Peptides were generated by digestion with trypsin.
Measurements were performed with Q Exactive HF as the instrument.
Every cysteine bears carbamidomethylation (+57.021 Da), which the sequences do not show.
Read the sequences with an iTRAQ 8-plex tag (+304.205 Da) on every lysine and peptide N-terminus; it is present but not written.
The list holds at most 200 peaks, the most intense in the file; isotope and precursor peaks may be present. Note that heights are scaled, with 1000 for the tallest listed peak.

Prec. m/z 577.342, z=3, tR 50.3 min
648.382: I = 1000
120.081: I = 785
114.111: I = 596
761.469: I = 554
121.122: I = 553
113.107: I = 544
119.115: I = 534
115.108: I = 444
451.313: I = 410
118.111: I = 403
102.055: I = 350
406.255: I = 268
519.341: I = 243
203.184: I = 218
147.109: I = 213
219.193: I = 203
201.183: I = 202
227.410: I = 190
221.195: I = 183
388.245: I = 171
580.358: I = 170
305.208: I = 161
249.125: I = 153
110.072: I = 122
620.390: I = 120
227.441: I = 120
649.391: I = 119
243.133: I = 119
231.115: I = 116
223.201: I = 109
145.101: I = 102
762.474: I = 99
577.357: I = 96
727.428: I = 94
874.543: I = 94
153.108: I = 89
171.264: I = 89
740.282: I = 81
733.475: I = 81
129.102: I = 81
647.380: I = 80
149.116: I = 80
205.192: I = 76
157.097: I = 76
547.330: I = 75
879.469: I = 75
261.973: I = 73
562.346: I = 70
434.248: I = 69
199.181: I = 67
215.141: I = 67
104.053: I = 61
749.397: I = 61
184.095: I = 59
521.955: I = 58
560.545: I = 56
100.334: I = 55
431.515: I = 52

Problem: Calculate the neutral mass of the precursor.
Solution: Computed: 1729.004 Da. Method: (m/z − 1.00728) × 3.

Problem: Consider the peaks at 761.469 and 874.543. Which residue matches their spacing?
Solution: Peak-to-peak difference 113.074; matches leucine or isoleucine (L/I), residue mass 113.084.

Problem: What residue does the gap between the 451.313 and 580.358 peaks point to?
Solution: The step is 129.045; glutamate (E) has residue mass 129.043 and matches it.

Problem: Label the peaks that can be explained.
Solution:
Imm-E 102.06
reporter ion 113.11
reporter ion 114.11
reporter ion 115.11
reporter ion 118.11
reporter ion 119.12
reporter ion 121.12
int IE 243.13
tag ion 305.21
b1 406.26
y1 451.31
b2 519.34
y2-H2O 562.35
y2 580.36
a3 620.39
b3 648.38
b3 iso1 649.39
y3 727.43
a4 733.48
b4 761.47
b4 iso1 762.47
b5 874.54

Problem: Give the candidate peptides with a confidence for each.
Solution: TIELIEFEK
Est. probability: 0.99

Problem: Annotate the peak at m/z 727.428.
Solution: The peak at m/z 727.428 comes from y3, that is, the last 3 residues (FEK), charge 1+.

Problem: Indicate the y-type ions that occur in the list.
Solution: y1, y2 and y3.

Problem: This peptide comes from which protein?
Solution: DNA-directed RNA polymerase subunit beta (POLR3B, A0A452ESS0), residues 724 to 732; number of other genes with the same peptide: 1.

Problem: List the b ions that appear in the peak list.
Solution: b1, b2, b3, b4 and b5.